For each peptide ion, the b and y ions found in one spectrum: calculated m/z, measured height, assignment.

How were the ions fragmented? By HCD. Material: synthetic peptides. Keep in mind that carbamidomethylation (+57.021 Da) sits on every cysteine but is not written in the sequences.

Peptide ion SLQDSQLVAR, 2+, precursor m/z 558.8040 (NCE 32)
175.1190 [17%] [y1]
201.1234 [39%] [b2]
246.1561 [44%] [y2]
329.1819 [9%] [b3]
337.2032 [1%] [y6^2]
345.2245 [36%] [y3]
444.2089 [8%] [b4]
458.3085 [34%] [y4]
458.7460 [8%] [y8^2]
515.2880 [2%] [y9^2]
531.2409 [2%] [b5]
586.3671 [18%] [y5]
673.3992 [58%] [y6]
772.3835 [2%] [b7]
788.4261 [100%] [y7]
916.4847 [85%] [y8]

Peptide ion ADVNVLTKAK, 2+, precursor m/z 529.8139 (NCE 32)
147.1128 [15%] [y1]
187.0713 [37%] [b2]
218.1499 [20%] [y2]
286.1397 [24%] [b3]
330.2262 [1%] [y6^2]
346.2449 [20%] [y3]
387.2476 [14%] [y7^2]
400.1827 [32%] [b4]
436.7818 [55%] [y8^2]
447.2926 [46%] [y4]
494.2953 [22%] [y9^2]
499.2511 [18%] [b5]
560.3766 [100%] [y5]
612.3351 [3%] [b6]
659.4450 [48%] [y6]
713.3828 [1%] [b7]
773.4880 [75%] [y7]
872.5564 [16%] [y8]
912.5149 [4%] [b9]
987.5833 [4%] [y9]

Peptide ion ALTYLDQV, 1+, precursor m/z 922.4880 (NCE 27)
246.1448 [25%] [y2]
286.1761 [56%] [b3]
449.2395 [100%] [b4]
474.2558 [25%] [y4]
562.3235 [51%] [b5]
637.3192 [33%] [y5]
677.3505 [66%] [b6]
738.3668 [29%] [y6]
805.4091 [41%] [b7]

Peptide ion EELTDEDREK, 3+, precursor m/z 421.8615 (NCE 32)
147.1128 [13%] [y1]
216.6319 [6%] [y3^2]
259.0925 [6%] [b2]
274.1454 [6%] [y4^2]
338.6667 [26%] [y5^2]
396.1801 [43%] [y6^2]
432.2565 [23%] [y3]
446.7040 [100%] [y7^2]
503.2460 [20%] [y8^2]
547.2834 [30%] [y4]
567.7673 [2%] [y9^2]
676.3260 [53%] [y5]
791.3530 [67%] [y6]
892.4007 [34%] [y7]

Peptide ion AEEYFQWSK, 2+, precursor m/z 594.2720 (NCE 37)
147.1128 [17%] [y1]
201.0870 [100%] [b2]
234.1448 [37%] [y2]
330.1296 [17%] [b3]
420.2242 [69%] [y3]
548.2827 [20%] [y4]
695.3511 [31%] [y5]
858.4145 [15%] [y6]
987.4570 [11%] [y7]

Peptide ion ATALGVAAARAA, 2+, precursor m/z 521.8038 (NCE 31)
173.0921 [9%] [b2]
244.1292 [11%] [b3]
317.1932 [4%] [y3]
357.2133 [7%] [b4]
388.2303 [12%] [y4]
414.2347 [6%] [b5]
459.2674 [25%] [y5]
513.3031 [7%] [b6]
530.3045 [70%] [y6]
584.3402 [2%] [b7]
629.3729 [23%] [y7]
686.3944 [100%] [y8]
799.4785 [19%] [y9]
870.5156 [12%] [y10]

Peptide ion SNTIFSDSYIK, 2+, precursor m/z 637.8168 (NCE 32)
147.1128 [8%] [y1]
202.0822 [38%] [b2]
260.1969 [8%] [y2]
303.1299 [37%] [b3]
416.2140 [2%] [b4]
423.2602 [5%] [y3]
510.2922 [13%] [y4]
625.3192 [7%] [y5]
712.3512 [30%] [y6]
859.4196 [100%] [y7]
972.5037 [26%] [y8]
1073.5514 [17%] [y9]

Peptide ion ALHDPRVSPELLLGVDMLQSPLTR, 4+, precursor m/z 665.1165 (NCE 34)
175.1190 [10%] [y1]
185.1284 [2%] [b2]
243.6554 [10%] [y4^2]
276.1666 [6%] [y2]
287.1714 [2%] [y5^2]
322.1874 [9%] [b3]
351.2007 [2%] [y6^2]
389.2507 [5%] [y3]
407.7427 [1%] [y7^2]
437.2143 [29%] [b4]
486.3035 [43%] [y4]
500.2841 [2%] [b14^3]
551.7856 [20%] [b10^2]
573.3355 [74%] [y5]
608.3276 [86%] [b11^2]
608.8214 [55%] [y11^2]
664.8697 [84%] [b12^2]
665.3634 [100%] [y12^2]
701.3940 [84%] [y6]
721.4117 [26%] [b13^2]
721.9054 [19%] [y13^2]
749.9225 [46%] [b14^2]
779.4263 [11%] [y21^3]
789.4366 [2%] [b7]
799.4567 [8%] [b15^2]
814.4781 [23%] [y7]
856.9702 [46%] [b16^2]
876.4686 [5%] [b8]
922.4904 [5%] [b17^2]
945.5186 [7%] [y8]
979.0324 [1%] [b18^2]
1060.5455 [10%] [y9]
1062.5959 [3%] [y19^2]
1102.5640 [8%] [b10]
1215.6481 [12%] [b11]
1216.6354 [12%] [y11]
1328.7321 [8%] [b12]
1329.7195 [6%] [y12]
1498.8376 [1%] [b14]